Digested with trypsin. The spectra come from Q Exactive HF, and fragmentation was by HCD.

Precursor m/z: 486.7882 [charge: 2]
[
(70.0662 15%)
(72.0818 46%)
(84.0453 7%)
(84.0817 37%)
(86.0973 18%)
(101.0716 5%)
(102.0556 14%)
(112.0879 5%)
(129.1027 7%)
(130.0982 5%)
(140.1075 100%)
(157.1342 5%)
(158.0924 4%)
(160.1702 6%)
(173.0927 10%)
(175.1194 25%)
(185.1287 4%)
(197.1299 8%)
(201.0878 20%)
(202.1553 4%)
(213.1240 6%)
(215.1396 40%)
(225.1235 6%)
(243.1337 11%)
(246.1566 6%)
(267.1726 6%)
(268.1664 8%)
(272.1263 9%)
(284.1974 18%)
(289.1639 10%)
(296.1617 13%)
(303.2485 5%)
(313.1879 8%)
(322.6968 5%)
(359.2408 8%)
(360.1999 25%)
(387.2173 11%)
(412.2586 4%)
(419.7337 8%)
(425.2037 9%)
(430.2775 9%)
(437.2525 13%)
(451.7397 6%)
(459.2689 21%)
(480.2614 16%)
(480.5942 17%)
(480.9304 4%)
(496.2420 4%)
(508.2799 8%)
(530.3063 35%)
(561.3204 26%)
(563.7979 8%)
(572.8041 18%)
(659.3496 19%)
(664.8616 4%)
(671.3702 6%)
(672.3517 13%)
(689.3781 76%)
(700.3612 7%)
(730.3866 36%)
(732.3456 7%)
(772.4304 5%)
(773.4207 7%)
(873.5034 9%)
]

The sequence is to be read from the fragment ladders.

From precursor m/z 486.7882 and charge 2+, the neutral mass comes to 971.562 Da.

For the y series, read from the C-terminus and start from water plus a proton (19.018):
y1 175.1194: +156.1016 = R
y2 246.1566: +71.0372 = A
y? 430.2775: +184.1209 = a gap that may be A + L/I (this step gives no order)
y? 561.3204: +131.0429 = M
y? 689.3781: +128.0577 = Q
y? 873.5034: +184.1253 = a gap that may be A + L/I (this step gives no order)
MH+ exceeds the last y ion by 99.07, corresponding to V

Start at 1.007 (a proton) and follow the b series from the N-terminus:
b? 284.1974: +283.1901 = an unresolved gap
b? 412.2586: +128.0612 = Q

Partial sequence: V(184.1253 Da)QM(184.1209 Da)AR.

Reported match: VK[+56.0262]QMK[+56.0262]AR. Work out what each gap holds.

K[+56.0262] weighs 184.121, for the gap of 184.1253.
K[+56.0262] weighs 184.121, for the gap of 184.1209.
The peptide's calculated mass is 971.559 Da.

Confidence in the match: highly likely, 90%
Peak assignments: 72.0818 imm. V, 84.0453 imm. Q-NH3, 101.0716 imm. Q, 112.0879 imm. R-NH3, 158.0924 y1-NH3, 175.1194 y1, 246.1566 y2, 267.1726 b2-NH3, 284.1974 b2, 412.2586 b3, 430.2775 y3, 437.2525 y6++, 561.3204 y4, 672.3517 y5-NH3, 689.3781 y5, 873.5034 y6